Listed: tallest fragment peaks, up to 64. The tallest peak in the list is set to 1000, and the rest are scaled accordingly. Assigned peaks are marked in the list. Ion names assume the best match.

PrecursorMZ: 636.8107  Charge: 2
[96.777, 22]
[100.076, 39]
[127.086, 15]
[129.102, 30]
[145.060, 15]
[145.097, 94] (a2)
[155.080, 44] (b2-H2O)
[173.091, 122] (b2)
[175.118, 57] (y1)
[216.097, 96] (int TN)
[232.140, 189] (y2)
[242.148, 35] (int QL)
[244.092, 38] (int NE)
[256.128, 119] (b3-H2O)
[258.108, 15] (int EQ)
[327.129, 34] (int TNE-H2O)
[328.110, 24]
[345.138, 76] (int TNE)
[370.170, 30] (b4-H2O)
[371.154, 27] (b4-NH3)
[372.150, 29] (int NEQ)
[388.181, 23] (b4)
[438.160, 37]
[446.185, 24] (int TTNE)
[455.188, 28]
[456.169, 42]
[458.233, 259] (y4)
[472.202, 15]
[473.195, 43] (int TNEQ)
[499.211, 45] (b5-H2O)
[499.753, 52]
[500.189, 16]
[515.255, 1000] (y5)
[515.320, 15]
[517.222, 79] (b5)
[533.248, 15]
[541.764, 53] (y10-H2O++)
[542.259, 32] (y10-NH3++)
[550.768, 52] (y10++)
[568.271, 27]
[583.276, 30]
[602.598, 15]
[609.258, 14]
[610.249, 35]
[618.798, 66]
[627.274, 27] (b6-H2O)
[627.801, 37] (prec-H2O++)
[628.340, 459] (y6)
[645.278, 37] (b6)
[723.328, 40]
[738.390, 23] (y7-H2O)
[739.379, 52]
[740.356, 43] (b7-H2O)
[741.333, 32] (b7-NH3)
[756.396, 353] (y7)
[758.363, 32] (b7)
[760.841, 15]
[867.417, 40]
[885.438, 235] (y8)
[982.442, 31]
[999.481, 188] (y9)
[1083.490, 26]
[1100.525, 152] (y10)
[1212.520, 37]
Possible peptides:
#1 ATTNEQLGPEGR (0.99)
Mods: none
Formula: C51H85N17O21
Calculated monoisotopic mass: 1271.6106 Da
Precursor mass error: -2.9 ppm
Intensity explained: 84%
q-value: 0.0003
Residues the ladder does not order: A1-T2, P9-E10

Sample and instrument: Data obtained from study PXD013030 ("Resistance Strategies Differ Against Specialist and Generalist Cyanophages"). Sample conditions: organism: Synechococcus; treatment: cyanophage infection. Cleavage enzyme: trypsin. These are HCD spectra acquired on Q Exactive.